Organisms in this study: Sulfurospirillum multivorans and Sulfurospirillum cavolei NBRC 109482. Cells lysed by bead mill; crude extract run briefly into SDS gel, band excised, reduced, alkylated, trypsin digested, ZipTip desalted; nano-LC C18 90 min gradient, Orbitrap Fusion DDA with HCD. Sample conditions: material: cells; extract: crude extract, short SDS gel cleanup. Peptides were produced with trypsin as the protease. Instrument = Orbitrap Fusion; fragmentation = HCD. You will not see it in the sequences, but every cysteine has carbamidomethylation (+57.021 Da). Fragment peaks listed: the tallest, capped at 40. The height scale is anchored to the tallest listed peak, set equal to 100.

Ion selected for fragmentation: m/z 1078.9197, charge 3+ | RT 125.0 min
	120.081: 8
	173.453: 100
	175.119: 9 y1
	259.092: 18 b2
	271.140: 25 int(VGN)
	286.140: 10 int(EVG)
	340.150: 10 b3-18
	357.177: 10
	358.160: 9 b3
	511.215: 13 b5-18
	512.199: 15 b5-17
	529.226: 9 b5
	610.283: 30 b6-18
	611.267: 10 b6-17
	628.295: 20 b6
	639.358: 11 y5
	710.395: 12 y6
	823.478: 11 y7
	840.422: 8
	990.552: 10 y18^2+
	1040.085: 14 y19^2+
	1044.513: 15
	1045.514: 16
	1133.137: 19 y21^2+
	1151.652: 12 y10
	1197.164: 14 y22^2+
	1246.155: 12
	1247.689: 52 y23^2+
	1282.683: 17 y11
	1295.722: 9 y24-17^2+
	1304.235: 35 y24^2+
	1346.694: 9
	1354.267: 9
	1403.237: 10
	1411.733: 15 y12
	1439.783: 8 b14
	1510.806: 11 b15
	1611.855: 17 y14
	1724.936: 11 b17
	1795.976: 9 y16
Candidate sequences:
1) EEVGNVITQSVVALAITVEMTQVLAHDLVR | 0.99
Modified residues: none | Chemical formula: C141H240N38O46S | Theoretical neutral mass: 3233.7330 Da | Mass error: +1.3 ppm | Bond coverage: 20 of 29 | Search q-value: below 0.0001 | From protein: 2-oxoglutarate oxidoreductase, gamma subunit (SMUL_1455, A0AA86ANJ6) | Residues: 123-152 | Order taken from the database: G4-N5, S10-V11, A13-L14, T21-V23, H26-V29